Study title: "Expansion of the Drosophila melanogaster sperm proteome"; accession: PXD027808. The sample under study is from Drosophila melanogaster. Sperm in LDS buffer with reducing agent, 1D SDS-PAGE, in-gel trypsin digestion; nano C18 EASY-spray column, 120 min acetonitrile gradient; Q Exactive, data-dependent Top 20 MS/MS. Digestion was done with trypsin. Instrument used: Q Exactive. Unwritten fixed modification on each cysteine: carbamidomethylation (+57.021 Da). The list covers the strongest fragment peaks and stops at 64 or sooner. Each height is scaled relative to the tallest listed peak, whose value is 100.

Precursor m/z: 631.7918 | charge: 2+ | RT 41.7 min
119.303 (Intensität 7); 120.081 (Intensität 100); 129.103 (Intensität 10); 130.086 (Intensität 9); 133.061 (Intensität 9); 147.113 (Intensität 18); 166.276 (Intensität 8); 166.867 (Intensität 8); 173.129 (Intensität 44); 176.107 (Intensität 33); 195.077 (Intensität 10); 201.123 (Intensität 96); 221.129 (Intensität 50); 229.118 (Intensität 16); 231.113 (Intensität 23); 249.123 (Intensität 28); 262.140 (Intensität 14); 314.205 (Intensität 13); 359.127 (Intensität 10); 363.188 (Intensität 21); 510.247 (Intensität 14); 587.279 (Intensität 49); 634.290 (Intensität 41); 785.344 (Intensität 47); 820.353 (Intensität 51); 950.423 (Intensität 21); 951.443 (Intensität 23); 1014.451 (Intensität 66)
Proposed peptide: FTTQM(+15.99)QFTDK
Chance of being right: 99%
Modified residues: oxidation on M5
Monoisotopic mass: 1261.5649 Da
Explained intensity: 48%
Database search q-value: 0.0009
Taxon: Drosophila melanogaster
Observed mass: 1261.569 Da
Order not fixed by the main ion series: F1-T2, T3-Q4, M5-Q6
Peaks accounted for: immonium F = 120.081; y1-H2O = 129.103; y1-NH3 = 130.086; y1 = 147.113; a2 = 221.129; b2-H2O = 231.113; b2 = 249.123; y2 = 262.140; y3 = 363.188; y4 = 510.247; y6 = 785.344; y8 = 1014.451